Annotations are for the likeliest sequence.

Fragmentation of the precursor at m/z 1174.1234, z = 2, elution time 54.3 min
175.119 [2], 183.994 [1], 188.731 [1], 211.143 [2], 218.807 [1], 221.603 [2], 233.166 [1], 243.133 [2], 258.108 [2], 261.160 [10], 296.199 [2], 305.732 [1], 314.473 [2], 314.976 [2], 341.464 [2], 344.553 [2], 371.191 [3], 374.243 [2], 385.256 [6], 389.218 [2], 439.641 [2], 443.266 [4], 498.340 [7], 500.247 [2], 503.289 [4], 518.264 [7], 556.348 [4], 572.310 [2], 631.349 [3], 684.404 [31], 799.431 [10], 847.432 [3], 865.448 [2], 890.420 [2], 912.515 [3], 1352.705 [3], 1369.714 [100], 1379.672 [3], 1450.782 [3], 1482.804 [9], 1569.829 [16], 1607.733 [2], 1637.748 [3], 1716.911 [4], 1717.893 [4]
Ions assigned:
m/z 175.119: y1+
m/z 385.256: y3+
m/z 498.340: y4+
m/z 684.404: y6+
m/z 799.431: y7+
m/z 912.515: y8+
m/z 1369.714: y12+
m/z 1482.804: y13+
m/z 1569.829: y14+
m/z 1716.911: y15+
m/z 261.160: b2+
m/z 374.243: b3+
m/z 503.289: b4+
m/z 631.349: b5+
m/z 865.448: b7+
m/z 1352.705: y12-NH3+
m/z 847.432: b7-H2O+
m/z 233.166: a2+
m/z 211.143: internal IP
m/z 243.133: internal LE
m/z 258.108: internal EQ
m/z 371.191: internal LEQ
m/z 518.264: internal FLEQ
Suggested sequence: LFLEQFSIPTC[Carbamidomethyl]VLN[Deamidated]GELPLR
Estimated confidence: 0.99
Formula: C108H171N25O31S | Calculated mass: 2346.2294 Da | Bonds covered: 13 of 19 | From protein: Probable ATP-dependent RNA helicase DDX56 (DDX56, Q9NY93) | Organism: Homo sapiens | Precursor neutral mass: 2346.232 Da

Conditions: Species sampled: Homo sapiens. Conditions of this sample: run type: fraction series; strain: Hep3B; material: cells; health: hepatocellular carcinoma; method: Q Exactive, data-dependent LC-MS/MS; fraction: fraction 17. Fragmentation was done with HCD.